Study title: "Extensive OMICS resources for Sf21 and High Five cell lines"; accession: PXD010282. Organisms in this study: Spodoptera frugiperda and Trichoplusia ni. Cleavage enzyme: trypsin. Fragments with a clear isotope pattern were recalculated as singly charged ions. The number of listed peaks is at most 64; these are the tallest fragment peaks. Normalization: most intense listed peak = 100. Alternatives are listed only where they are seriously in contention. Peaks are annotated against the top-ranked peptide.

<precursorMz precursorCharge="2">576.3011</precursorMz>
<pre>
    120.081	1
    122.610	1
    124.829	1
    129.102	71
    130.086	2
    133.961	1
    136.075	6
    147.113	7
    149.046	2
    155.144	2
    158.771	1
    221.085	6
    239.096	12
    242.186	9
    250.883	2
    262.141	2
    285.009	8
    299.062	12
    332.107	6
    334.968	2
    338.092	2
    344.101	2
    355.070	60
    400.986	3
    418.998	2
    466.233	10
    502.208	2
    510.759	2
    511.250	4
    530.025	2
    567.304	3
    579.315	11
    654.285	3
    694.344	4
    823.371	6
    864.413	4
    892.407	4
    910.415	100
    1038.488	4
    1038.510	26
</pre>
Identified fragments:
y8 910.415
y1-18 129.102
y9 1038.510
y5 579.315
y4 466.233
b2 242.186
y1 147.113
internal SED 332.107
y6 694.344
y8-18 892.407
y9-17^2 511.250
p-18^2 567.304
y9-18^2 510.759
y2 262.141
y1-17 130.086
imm(F) 120.081
What it could be:
#1 LKSEDLGFDK	0.99
Modified residues: none; Elemental formula: C51H82N12O18; Mass error: +0.6 ppm; Share of listed intensity explained: 64%; Precursor neutral mass: 1150.588 Da; Order not fixed by the main ion series: S3-E4, G7-F8